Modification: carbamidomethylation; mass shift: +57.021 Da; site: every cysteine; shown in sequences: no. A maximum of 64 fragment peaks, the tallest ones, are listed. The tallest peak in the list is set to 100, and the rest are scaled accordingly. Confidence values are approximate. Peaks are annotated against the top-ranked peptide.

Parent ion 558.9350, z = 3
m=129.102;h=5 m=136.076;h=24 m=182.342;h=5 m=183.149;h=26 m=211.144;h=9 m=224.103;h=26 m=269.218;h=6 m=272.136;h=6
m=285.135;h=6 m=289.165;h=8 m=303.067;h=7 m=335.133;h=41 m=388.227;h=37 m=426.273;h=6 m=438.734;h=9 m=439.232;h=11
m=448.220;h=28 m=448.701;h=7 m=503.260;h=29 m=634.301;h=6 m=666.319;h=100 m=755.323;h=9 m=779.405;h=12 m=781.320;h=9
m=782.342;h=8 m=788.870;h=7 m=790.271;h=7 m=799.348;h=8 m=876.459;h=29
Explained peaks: 289.165: y_3 +GGR; 388.227: y_4 +V; 503.260: y_5 +D; 666.319: y_6 +Y; 779.405: y_7 +I; 876.459: y_8 +P; 438.734: y_8^2; 799.348: b_8; 448.701: b_9^2 +P; 272.136: y_3-17; 781.320: b_8-18; 183.149: internal-PI-28; 211.144: internal-PI; 136.076: immonium Y
ID: TPM[Oxidation]HGSATPIYDVGGR
Probability correct: 90%
Modifications: oxidation on M3; Elemental formula: C71H111N21O24S; Precursor mass error: +0.0 ppm; Intensity explained: 64%; Measured neutral mass: 1673.783 Da

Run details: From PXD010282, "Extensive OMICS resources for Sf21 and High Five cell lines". Species listed for the study: Spodoptera frugiperda and Trichoplusia ni. The sample: strain: High Five; material: cells; extract: tryptic peptides, high pH reversed-phase prefractionated; method: MaxQuant Andromeda peak list, HCD FTMS. Peptides were generated by digestion with trypsin. The software merged each recognised isotope cluster into one peak at charge 1.